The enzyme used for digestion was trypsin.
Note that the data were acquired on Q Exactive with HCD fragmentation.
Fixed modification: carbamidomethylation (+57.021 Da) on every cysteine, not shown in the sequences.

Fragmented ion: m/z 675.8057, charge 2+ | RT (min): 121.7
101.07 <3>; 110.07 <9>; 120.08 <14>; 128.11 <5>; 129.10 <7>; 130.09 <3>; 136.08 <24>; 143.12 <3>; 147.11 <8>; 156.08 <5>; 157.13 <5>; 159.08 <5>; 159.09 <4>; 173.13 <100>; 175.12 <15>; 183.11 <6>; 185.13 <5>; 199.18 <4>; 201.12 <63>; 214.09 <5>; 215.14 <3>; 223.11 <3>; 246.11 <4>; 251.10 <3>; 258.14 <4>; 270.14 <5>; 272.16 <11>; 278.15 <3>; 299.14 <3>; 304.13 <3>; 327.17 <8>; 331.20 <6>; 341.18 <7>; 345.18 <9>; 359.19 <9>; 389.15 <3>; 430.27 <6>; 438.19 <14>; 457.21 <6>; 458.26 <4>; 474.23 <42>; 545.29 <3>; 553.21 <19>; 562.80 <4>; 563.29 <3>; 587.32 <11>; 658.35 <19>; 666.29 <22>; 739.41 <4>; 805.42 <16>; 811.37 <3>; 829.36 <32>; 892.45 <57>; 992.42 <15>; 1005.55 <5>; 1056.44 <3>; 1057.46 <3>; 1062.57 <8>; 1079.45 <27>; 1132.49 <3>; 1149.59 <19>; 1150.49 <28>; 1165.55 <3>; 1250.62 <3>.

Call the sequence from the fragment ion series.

Precursor m/z 675.8057 at 2+ works out to 1349.597 Da neutral mass.

For the y series, read from the C-terminus and start from water plus a proton (19.018):
y1 147.11: +128.09 = K
y2 278.15: +131.04 = M
y3 438.19: +160.04 = C(+57.02)
y4 553.21: +115.02 = D
y5 666.29: +113.08 = L/I
y6 829.36: +163.07 = Y
y7 992.42: +163.06 = Y
y8 1079.45: +87.03 = S
y9 1150.49: +71.04 = A
From the end of the y ladder to the whole peptide (MH+): 200.11 = a mass that would fit L/I + S, or T + V

The b series goes from the N-terminus, and its starting value is a proton (1.007):
b2 201.12: +200.11 = a mass that would fit L/I + S, or T + V
b3 272.16: +71.04 = A
b4 359.19: +87.03 = S

Result: (200.11 Da)ASYYLDCMK, incomplete where a mass is shown. Leu and Ile weigh the same, so both are written L.

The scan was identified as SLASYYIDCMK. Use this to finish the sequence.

Gap 200.11 -> SL (200.116)
Peptide mass: 1349.600 Da (calculated).

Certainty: 99%
Interpreted peaks: y1-H2O = 129.10; y1-NH3 = 130.09; immonium Y = 136.08; y1 = 147.11; internal LA-CO = 157.13; internal AS = 159.08; a2 = 173.13; b2-H2O = 183.11; internal LA = 185.13; b2 = 201.12; internal SY-CO = 223.11; internal SY = 251.10; b3 = 272.16; y2 = 278.15; a4 = 331.20; b4-H2O = 341.18; b4 = 359.19; internal IDC = 389.15; y3 = 438.19; y4 = 553.21; y5 = 666.29; y6 = 829.36; y7 = 992.42; y8 = 1079.45; y9-H2O = 1132.49; y9 = 1150.49